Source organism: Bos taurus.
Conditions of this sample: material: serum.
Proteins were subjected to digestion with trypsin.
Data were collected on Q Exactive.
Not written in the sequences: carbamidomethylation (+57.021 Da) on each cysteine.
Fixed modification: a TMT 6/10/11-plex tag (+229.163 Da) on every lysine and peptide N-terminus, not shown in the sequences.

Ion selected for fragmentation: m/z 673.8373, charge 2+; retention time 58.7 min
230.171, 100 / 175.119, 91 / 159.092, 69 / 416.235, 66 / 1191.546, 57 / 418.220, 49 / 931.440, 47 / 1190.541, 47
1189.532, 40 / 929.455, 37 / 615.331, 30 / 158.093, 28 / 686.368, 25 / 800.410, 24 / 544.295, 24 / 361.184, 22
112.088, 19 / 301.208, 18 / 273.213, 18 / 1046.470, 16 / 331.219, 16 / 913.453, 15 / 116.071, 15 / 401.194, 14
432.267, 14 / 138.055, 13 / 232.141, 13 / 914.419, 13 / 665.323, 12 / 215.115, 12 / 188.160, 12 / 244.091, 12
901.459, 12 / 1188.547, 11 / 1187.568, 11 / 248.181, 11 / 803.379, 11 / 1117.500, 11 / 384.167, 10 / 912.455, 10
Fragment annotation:
175.119: y1
232.141: y2
418.220: y3
803.379: y7
931.440: y8
1046.470: y9
301.208: b1
416.235: b2
544.295: b3
615.331: b4
686.368: b5
800.410: b6
929.455: b7
158.093: y1-NH3
215.115: y2-NH3
401.194: y3-NH3
914.419: y8-NH3
273.213: a1
901.459: a7
665.323: precursor-NH3^2
244.091: DQ internal
112.088: immonium R-NH3
159.092: immonium W
230.171: intact tag
Putative peptide: ADQAANEWGR
Match confidence: 99%
Could also be: none
Calculated mass: 1345.6578 Da | Intensity explained: 71% | Bonds covered: 9 of 9 | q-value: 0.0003 | Precursor neutral mass: 1345.660 Da